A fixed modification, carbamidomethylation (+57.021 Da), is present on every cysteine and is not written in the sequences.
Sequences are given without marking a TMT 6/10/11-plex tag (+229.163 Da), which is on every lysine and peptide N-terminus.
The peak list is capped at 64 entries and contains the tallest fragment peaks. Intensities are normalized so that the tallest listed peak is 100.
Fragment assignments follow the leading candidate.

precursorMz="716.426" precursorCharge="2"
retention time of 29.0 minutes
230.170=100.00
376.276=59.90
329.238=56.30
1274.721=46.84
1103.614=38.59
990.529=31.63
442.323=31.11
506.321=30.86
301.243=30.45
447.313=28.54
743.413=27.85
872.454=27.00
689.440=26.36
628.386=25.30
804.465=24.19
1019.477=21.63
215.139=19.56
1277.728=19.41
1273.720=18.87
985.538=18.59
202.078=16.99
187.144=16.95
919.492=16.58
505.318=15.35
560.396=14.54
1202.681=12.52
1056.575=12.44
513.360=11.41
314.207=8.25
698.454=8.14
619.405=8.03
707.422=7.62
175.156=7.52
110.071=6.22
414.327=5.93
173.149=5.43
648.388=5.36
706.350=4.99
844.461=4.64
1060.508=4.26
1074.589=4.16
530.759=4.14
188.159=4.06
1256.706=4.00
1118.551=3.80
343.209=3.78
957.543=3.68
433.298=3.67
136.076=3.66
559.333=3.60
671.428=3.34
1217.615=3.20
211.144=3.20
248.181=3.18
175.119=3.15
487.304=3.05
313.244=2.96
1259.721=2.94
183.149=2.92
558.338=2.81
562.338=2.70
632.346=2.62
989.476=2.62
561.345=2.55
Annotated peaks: 376.276: y1 +K; 447.313: y2 +A; 560.396: y3 +I; 689.440: y4 +E; 804.465: y5 +D; 919.492: y6 +D; 990.529: y7 +A; 1103.614: y8 +I; 329.238: b1 +V; 442.323: b2 +I; 513.360: b3 +A; 628.386: b4 +D; 743.413: b5 +D; 872.454: b6 +E; 985.538: b7 +I; 1056.575: b8 +A; 671.428: y4-18; 301.243: a1; 414.327: a2; 844.461: a6; 957.543: a7; 707.422: prec-18(2+); 230.170: intact tag
Candidates, best first:
#1 VIADDEIAK (confidence 99%)
Formula: C58[13C]8H112N12[15N]2O20
Matched intensity: 63%
Backbone bonds with an ion: 8 of 8
Protein match: ATP synthase subunit alpha (atpA, A0A411DI82)
Residues: 311-319

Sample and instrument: The sample was taken from Chryseobacterium sp. P567. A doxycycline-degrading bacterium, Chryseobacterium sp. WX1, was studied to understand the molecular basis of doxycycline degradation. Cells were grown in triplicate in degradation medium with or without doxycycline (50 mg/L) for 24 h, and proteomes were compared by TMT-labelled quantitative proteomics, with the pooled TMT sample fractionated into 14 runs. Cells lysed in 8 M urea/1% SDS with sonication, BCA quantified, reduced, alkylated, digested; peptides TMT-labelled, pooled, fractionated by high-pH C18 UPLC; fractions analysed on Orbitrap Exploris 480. The proteins underwent trypsin digestion. The mass spectrometer used was Orbitrap Exploris 480, with HCD as the fragmentation method.